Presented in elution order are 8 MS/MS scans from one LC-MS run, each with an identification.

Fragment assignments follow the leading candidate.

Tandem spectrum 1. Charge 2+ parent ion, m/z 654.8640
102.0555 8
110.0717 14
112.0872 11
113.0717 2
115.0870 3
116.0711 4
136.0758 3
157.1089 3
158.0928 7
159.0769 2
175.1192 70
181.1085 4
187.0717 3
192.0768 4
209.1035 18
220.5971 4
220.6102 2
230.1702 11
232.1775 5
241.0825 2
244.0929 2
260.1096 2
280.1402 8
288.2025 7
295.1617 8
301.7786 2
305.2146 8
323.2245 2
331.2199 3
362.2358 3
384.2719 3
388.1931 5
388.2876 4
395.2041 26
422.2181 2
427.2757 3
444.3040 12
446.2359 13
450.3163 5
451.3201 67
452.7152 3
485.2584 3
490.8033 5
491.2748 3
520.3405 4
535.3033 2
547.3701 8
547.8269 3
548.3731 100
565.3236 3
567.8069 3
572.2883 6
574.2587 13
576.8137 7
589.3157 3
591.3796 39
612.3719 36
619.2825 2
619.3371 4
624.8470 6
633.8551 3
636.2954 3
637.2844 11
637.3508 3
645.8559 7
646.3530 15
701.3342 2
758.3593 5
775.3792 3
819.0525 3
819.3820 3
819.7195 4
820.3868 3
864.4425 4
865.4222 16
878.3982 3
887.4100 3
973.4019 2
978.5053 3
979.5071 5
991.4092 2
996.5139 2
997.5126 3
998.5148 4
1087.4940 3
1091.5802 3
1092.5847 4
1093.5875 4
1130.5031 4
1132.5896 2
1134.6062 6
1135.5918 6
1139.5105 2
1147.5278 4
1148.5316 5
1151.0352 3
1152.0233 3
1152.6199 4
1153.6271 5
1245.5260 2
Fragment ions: {"y1": 175.1192, "y2": 331.2199, "y3": 444.3040, "b2": 535.3033, "b5": 865.4222, "b6": 978.5053, "b7": 1134.6062, "b7^2+": 567.8069, "y1-H2O": 157.1089, "y1-NH3": 158.0928, "y3-NH3": 427.2757, "precursor-H2O^2+": 645.8559, "precursor-NH3^2+": 646.3530, "Imm-E": 102.0555, "Imm-R-NH3": 112.0872, "tag ion": 305.2146}
Best match: [TMTpro]-TENTDIRR
Conf.: 85%

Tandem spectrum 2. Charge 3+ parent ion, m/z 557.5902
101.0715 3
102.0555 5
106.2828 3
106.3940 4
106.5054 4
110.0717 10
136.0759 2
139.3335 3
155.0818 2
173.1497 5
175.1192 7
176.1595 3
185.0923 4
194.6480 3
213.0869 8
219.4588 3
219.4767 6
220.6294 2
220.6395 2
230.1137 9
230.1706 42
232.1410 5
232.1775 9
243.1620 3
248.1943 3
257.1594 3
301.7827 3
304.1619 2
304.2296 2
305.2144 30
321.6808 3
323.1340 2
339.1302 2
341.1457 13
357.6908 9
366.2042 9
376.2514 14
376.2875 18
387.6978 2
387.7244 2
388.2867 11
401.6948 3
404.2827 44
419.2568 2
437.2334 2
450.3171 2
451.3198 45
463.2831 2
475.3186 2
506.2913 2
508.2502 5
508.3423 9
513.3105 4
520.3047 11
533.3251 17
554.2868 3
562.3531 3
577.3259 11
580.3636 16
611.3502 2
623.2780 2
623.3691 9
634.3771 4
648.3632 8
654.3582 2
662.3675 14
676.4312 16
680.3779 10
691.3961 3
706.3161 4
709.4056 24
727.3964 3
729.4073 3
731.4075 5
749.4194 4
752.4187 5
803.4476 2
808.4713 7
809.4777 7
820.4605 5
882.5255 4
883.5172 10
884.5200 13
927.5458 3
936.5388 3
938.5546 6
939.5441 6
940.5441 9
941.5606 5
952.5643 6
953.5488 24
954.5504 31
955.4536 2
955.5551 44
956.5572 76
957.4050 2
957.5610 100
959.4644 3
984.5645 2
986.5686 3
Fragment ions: {"y1": 175.1192, "y2": 304.1619, "y4": 508.2502, "y5": 623.2780, "b1": 376.2514, "b2": 513.3105, "b2^2+": 257.1594, "b3^2+": 321.6808, "b4^2+": 401.6948, "y6-CH4SO": 706.3161, "Imm-E": 102.0555, "Imm-H": 110.0717, "tag ion": 305.2144}
Best match: [TMTpro]-AHEC[Carbamidomethyl]VM[Oxidation]DGFER
Conf.: 90%

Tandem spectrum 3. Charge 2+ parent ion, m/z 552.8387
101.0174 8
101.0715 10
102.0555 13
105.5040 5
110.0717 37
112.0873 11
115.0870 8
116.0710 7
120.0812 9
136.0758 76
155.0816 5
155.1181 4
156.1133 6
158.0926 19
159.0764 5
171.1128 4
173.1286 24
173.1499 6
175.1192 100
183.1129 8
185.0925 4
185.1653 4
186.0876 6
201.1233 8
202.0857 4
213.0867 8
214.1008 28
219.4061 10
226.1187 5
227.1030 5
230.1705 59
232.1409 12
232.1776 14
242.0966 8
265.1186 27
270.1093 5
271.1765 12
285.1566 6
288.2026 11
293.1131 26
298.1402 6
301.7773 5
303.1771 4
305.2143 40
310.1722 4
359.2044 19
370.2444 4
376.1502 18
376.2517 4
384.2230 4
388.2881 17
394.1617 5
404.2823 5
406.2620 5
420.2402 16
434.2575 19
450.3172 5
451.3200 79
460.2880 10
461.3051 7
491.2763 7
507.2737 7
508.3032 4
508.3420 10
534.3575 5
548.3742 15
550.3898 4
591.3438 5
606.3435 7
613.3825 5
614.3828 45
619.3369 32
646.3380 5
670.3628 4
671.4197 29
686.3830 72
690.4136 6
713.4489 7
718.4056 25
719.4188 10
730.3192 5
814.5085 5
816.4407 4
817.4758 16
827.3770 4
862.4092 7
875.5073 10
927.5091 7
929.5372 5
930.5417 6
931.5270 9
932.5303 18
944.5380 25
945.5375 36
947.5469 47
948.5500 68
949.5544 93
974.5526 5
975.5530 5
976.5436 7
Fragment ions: {"y1": 175.1192, "y2": 288.2026, "y6": 671.4197, "b1": 434.2575, "b2": 491.2763, "b3": 619.3369, "b4": 718.4056, "b5": 817.4758, "y1-NH3": 158.0926, "y2-NH3": 271.1765, "y3-NH3": 370.2444, "a1": 406.2620, "a3": 591.3438, "a4": 690.4136, "Imm-Q": 101.0715, "Imm-E": 102.0555, "Imm-R-NH3": 112.0873, "tag ion": 305.2143}
Best match: [TMTpro]-EGQVVIR
Conf.: 95%

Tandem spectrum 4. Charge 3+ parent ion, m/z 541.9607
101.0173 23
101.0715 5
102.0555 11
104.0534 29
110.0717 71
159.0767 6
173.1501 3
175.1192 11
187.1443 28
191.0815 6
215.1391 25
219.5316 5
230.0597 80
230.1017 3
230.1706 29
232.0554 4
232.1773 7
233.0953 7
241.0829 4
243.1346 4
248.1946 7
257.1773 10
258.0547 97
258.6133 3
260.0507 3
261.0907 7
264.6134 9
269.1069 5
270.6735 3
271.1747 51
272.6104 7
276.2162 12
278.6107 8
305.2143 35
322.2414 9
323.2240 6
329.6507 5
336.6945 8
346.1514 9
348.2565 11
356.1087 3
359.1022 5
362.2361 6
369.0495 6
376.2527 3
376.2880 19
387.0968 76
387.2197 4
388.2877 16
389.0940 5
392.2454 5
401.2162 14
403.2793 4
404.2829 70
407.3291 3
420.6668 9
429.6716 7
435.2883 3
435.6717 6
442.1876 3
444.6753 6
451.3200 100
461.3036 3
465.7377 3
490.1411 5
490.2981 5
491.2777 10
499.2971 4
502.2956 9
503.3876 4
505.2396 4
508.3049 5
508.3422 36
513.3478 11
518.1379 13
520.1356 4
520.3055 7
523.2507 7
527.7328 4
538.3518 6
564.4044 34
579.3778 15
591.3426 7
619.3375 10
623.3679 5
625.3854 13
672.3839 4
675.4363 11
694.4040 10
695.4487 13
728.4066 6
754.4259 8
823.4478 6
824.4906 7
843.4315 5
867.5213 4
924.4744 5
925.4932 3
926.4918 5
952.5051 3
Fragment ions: {"y1": 451.3200, "y2": 508.3422, "y3": 579.3778, "y4": 694.4040, "y5": 823.4478, "b1": 404.2829, "b2^2+": 271.1747, "b3": 672.3839, "b3^2+": 336.6945, "b4^2+": 401.2162, "b5^2+": 465.7377, "b6^2+": 523.2507, "a1": 376.2880, "a2": 513.3478, "Imm-E": 102.0555, "Imm-M": 104.0534, "Imm-H": 110.0717, "tag ion": 305.2143}
Best match: [TMTpro]-VHMEEDAGK[TMTpro]
Conf.: 99%

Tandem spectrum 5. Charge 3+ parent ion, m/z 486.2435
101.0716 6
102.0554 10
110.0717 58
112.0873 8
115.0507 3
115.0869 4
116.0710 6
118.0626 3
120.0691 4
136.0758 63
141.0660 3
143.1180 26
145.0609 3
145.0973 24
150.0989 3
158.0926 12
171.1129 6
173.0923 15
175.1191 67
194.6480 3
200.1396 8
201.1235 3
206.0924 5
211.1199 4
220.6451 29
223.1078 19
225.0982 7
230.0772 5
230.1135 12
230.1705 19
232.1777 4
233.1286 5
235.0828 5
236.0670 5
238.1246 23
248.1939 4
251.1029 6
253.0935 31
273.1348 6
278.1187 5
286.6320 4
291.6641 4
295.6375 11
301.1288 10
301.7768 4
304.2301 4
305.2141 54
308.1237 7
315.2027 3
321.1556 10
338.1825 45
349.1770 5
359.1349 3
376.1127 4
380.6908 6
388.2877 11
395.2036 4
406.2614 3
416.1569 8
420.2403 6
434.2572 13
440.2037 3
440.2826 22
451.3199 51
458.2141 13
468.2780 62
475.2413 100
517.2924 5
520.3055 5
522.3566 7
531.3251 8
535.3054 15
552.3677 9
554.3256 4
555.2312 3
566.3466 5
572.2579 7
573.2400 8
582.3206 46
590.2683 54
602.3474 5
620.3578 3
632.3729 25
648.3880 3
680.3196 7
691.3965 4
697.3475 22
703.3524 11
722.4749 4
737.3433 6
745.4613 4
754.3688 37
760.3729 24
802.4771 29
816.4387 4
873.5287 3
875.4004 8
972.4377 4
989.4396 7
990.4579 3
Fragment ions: {"y1": 175.1191, "y2": 338.1825, "y3": 475.2413, "y3^2+": 238.1246, "y4": 590.2683, "y4^2+": 295.6375, "y5": 703.3524, "y6": 760.3729, "y6^2+": 380.6908, "y7": 875.4004, "y8": 989.4396, "b1": 468.2780, "b2": 582.3206, "b3": 697.3475, "b4": 754.3688, "y1-NH3": 158.0926, "y2-NH3": 321.1556, "y3-NH3": 458.2141, "y4-H2O": 572.2579, "y4-NH3": 573.2400, "y4-H2O^2+": 286.6320, "b3-NH3": 680.3196, "b4-NH3": 737.3433, "a1": 440.2826, "a2": 554.3256, "internal-GL-CO": 143.1180, "internal-GL": 171.1129, "internal-DH-CO": 225.0982, "internal-ND": 230.0772, "internal-DH": 253.0935, "internal-HY-CO": 273.1348, "internal-HY": 301.1288, "internal-DHY": 416.1569, "Imm-H": 110.0717, "Imm-R-NH3": 112.0873, "Imm-Y": 136.0758, "tag ion": 305.2141}
Best match: [TMTpro]-YNDGLDHYR
Conf.: 99%

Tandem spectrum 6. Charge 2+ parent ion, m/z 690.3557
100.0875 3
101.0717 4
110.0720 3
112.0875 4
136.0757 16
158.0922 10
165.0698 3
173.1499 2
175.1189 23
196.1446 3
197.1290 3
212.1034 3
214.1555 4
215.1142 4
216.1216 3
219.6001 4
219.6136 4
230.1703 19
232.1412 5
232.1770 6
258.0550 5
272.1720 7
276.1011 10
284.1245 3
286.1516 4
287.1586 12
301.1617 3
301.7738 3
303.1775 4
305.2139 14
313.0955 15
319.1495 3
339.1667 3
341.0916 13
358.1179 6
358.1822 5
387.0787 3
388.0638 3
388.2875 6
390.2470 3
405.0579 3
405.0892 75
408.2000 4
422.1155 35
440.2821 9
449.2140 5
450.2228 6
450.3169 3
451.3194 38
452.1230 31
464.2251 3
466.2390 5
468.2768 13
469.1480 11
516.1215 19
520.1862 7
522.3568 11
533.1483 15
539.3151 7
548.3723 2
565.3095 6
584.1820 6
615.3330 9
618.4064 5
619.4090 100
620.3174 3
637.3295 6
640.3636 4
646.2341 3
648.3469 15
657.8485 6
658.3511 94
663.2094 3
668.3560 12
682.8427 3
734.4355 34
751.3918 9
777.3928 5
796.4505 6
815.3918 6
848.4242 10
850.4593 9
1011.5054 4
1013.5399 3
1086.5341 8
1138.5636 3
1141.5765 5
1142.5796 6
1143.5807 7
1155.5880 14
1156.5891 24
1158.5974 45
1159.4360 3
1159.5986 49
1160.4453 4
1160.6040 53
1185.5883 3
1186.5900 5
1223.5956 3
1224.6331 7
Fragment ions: {"y1": 175.1189, "y2": 232.1412, "y3": 303.1775, "y4": 466.2390, "y5": 565.3095, "b1": 468.2768, "b2": 539.3151, "b3": 668.3560, "b4": 815.3918, "y1-NH3": 158.0922, "y2-NH3": 215.1142, "y3-NH3": 286.1516, "y4-NH3": 449.2140, "y6-CH4SO": 648.3469, "y7-CH4SO": 777.3928, "y8-CH4SO": 848.4242, "b4-CH4SO": 751.3918, "b5-CH4SO": 850.4593, "a1": 440.2821, "a3": 640.3636, "precursor-CH4SO^2+": 658.3511, "Imm-R-NH3": 112.0875, "Imm-Y": 136.0757, "tag ion": 305.2139}
Best match: [TMTpro]-YAEM[Oxidation]VYAGR
Conf.: 90%

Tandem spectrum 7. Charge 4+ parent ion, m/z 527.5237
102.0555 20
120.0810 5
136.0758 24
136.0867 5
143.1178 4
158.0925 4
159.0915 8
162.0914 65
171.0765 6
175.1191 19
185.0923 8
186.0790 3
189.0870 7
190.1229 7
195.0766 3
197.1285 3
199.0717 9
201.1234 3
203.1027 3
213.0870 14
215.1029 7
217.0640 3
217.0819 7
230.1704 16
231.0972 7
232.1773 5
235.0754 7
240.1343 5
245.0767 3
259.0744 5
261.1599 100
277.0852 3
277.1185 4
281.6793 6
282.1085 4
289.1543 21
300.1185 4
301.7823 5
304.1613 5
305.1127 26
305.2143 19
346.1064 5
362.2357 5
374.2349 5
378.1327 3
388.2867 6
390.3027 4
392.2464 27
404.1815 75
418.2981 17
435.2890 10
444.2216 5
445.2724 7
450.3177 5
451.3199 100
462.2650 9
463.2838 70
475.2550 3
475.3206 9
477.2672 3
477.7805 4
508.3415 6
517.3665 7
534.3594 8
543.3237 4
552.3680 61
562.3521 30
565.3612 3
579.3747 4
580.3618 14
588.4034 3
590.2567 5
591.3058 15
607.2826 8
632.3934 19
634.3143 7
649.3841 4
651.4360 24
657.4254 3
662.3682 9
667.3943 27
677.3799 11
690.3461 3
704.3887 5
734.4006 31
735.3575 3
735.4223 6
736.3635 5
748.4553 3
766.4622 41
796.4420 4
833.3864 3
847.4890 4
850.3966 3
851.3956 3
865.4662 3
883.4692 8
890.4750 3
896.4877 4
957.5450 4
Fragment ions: {"y1": 451.3199, "y2": 580.3618, "y3": 667.3943, "y4": 796.4420, "y5": 883.4692, "b1": 392.2464, "b2": 463.2838, "b3": 562.3521, "b4": 677.3799, "b5": 734.4006, "b6": 847.4890, "y2-H2O^2+": 281.6793, "y3-H2O": 649.3841, "y5-H2O": 865.4662, "b2-H2O": 445.2724, "a2": 435.2890, "a3": 534.3594, "internal-TEM[Oxidation]": 378.1327, "Imm-E": 102.0555, "tag ion": 305.2143}
Best match: [TMTpro]-SAVDGLTEM[Oxidation]SESEK[TMTpro]
Conf.: 99%

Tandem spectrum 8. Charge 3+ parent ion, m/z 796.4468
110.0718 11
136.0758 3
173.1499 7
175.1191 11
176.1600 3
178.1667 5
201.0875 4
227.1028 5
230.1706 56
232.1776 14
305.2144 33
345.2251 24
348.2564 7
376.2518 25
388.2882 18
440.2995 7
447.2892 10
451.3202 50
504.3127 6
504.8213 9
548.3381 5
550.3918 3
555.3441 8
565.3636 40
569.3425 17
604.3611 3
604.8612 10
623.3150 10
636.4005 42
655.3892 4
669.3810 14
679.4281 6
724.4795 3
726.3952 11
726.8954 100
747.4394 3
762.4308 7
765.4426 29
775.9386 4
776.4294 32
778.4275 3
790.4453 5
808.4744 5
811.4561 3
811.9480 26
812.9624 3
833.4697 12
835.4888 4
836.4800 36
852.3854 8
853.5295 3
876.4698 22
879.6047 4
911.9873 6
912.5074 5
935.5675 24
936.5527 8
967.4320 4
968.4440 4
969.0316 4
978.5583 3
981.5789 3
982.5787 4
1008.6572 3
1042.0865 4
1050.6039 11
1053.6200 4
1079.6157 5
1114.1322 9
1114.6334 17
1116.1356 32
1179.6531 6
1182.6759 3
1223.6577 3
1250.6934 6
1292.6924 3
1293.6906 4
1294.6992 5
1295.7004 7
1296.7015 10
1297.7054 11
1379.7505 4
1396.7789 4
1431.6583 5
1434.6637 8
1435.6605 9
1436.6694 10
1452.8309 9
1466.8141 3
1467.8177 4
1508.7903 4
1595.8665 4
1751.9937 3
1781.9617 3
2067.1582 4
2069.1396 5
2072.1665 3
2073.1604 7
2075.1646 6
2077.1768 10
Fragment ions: {"y1": 451.3202, "y2": 565.3636, "y3": 636.4005, "y4": 765.4426, "y5": 836.4800, "b1": 376.2518, "b2": 447.2892, "b3^2+": 440.2995, "b4^2+": 504.8213, "b5^2+": 569.3425, "b6^2+": 604.8612, "b7^2+": 669.3810, "b8^2+": 726.8954, "b9^2+": 776.4294, "b10^2+": 811.9480, "b11^2+": 876.4698, "b12^2+": 911.9873, "y2-NH3": 548.3381, "y4-H2O": 747.4394, "a1": 348.2564, "precursor-H2O^3+": 790.4453, "internal-EA": 201.0875, "internal-AK[TMTpro]EE": 762.4308, "tag ion": 305.2144}
Best match: [TMTpro]-AAK[TMTpro]EEAEDVAEANK[TMTpro]
Conf.: 99%

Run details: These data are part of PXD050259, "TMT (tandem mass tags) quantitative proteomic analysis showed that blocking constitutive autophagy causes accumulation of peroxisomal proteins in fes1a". The sample is from Arabidopsis thaliana. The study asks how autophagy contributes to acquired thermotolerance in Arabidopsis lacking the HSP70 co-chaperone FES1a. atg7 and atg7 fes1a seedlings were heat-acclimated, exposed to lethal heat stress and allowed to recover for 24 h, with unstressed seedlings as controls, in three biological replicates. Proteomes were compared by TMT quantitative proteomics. Sample conditions: material: seedlings; medium: MS solid medium. Proteolysis: trypsin. Which instrument and fragmentation? Q Exactive HF and HCD.